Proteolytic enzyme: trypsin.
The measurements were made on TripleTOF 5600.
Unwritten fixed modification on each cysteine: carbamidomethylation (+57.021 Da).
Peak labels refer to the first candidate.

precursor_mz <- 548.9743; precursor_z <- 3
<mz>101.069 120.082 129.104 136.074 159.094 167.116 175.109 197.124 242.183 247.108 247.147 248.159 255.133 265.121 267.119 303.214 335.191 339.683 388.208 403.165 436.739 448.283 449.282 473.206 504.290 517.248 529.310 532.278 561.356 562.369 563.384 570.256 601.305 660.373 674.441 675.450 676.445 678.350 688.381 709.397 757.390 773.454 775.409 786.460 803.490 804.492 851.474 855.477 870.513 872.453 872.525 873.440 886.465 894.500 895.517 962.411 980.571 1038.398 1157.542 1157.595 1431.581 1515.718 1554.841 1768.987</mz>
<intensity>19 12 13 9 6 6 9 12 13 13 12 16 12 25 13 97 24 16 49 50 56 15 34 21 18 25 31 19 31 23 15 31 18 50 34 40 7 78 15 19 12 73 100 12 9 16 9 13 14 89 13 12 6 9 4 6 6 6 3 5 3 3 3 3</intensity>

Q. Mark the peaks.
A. [(120.082, "imm F"), (136.074, "imm Y"), (242.183, "b2"), (303.214, "y2"), (339.683, "y5^2"), (388.208, "y6^2"), (436.739, "y7^2"), (473.206, "internal-PPYD"), (570.256, "internal-PPPYD"), (660.373, "b6"), (678.350, "y5"), (757.390, "y6-H2O"), (773.454, "b7"), (775.409, "y6"), (870.513, "b8"), (872.453, "y7"), (1157.595, "y10")]

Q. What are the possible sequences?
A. LKVFDGIPPPYDKR - very high

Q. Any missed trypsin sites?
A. After K2 and K13; 2 in total.

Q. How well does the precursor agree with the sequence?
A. By calculation the m/z is 548.9751, which means an error of -1.5 ppm.

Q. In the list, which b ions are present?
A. b2, b6, b7 and b8.